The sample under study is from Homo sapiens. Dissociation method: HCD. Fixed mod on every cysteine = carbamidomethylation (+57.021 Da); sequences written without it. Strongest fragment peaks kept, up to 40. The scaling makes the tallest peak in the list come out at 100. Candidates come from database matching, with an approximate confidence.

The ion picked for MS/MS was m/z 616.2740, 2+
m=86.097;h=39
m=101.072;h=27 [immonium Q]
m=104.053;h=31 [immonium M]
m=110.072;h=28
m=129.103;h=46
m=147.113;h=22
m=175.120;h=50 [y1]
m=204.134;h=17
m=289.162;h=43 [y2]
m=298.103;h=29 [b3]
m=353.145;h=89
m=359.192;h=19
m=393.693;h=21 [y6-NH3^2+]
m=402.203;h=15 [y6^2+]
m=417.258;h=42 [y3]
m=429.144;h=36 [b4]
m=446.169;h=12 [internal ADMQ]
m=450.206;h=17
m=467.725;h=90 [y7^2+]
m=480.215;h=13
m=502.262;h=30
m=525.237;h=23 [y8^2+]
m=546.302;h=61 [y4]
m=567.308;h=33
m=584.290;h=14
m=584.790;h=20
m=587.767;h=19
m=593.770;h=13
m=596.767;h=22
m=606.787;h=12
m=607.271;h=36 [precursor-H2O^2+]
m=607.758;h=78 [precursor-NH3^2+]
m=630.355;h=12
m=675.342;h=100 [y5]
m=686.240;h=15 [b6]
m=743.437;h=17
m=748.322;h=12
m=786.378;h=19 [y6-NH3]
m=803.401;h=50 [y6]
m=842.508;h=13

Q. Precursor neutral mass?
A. A neutral mass of 1230.533 Da follows from (m/z − 1.00728) × 2.

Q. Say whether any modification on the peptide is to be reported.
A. Yes, as follows: cyclisation to pyroglutamate on the N-terminus.

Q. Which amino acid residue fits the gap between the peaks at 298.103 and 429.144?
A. Measured gap 131.041 versus residue mass 131.040: a match to methionine (M).

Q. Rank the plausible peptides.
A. (-17.03)-QADMQEEKNR
Assignment confidence: 99%

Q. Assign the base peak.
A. That's y5 at m/z 675.342, in other words the last 5 residues (EEKNR), charge 1+.

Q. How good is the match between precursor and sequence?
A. The computed m/z is 616.2722; the error is therefore +2.9 ppm.

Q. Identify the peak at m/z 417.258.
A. m/z 417.258 is y3: the last 3 residues (KNR), charge 1+.

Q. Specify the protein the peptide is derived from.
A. Puromycin-sensitive aminopeptidase (NPEPPS, P55786), residues 769 to 778.